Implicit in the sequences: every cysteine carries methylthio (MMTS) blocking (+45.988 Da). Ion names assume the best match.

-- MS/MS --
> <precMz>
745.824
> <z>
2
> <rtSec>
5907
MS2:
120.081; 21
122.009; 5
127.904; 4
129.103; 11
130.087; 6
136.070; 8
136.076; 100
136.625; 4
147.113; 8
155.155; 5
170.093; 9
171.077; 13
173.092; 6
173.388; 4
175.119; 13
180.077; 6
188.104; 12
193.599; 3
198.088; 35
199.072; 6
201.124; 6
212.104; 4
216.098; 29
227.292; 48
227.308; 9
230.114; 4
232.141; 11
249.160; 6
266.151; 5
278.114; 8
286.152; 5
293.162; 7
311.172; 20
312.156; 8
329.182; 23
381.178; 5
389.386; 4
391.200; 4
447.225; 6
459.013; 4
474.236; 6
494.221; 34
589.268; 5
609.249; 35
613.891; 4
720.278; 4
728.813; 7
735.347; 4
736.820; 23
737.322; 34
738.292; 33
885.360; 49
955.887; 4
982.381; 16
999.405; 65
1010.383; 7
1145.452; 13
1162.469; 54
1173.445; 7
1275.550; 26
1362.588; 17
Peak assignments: 120.081 immonium F; 136.076 immonium Y; 175.119 y1; 188.104 a2; 198.088 b2-H2O; 199.072 b2-NH3; 201.124 internal-SL; 216.098 b2; 232.141 y2; 278.114 internal-YN; 311.172 b3-H2O; 312.156 b3-NH3; 329.182 b3; 391.200 internal-LYN; 474.236 b4-H2O; 494.221 y4; 589.268 b5-NH3; 609.249 y5; 720.278 y6-H2O; 735.347 b6-H2O; 736.820 precursor-H2O++; 737.322 precursor-H2O++ 13C; 738.292 y6; 885.360 y7; 982.381 y8-NH3; 999.405 y8; 1162.469 y9; 1275.550 y10; 1362.588 y11
Putative peptide: QSLYNFEDCLGR (near certain, 99%)
Calculated monoisotopic mass: 1489.6330 Da
Explained intensity: 75%
Cleavages seen: 10 of 11
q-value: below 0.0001
Residues whose order the peaks leave open: C9-L10

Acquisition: Sampled organism(s): Arabidopsis thaliana. The proteins had been digested by trypsin. The instrument in this experiment was Orbitrap Exploris 480; ions were fragmented by HCD.